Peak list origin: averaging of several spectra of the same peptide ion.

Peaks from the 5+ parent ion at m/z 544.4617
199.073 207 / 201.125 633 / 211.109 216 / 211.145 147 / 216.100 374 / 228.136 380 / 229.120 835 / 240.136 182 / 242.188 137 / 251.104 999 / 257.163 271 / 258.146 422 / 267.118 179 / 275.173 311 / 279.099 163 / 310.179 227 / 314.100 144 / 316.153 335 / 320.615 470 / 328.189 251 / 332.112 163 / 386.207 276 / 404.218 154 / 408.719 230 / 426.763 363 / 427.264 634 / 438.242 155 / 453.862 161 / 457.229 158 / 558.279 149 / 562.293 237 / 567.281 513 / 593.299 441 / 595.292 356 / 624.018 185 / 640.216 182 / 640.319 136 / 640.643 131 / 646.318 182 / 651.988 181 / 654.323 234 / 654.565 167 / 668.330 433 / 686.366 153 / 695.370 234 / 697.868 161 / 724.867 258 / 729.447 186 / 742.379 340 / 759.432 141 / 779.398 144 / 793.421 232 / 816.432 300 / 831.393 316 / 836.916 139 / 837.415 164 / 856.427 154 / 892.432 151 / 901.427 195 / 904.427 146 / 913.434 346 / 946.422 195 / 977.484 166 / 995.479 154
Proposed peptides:
#1 SQDYSAIKDVFRPGHADYTYEQK, probability 90%
Chemical formula: C121H176N32O40; Bonds covered: 10 of 22
Assigned peaks: {"b2-NH3": 199.07, "b2": 216.10, "y2-H2O": 257.16, "y2-NH3": 258.15, "y2": 275.17, "b3-NH3": 314.10, "y3-H2O": 386.21, "y3": 404.22, "y4": 567.28, "y16³⁺": 651.99, "y5": 668.33, "y19³⁺": 742.38, "y6": 831.39, "y15-H2O²⁺": 904.43, "y15²⁺": 913.43, "y7": 946.42, "y16²⁺": 977.48}

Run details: The material is from Escherichia coli. Fragmentation technique: HCD.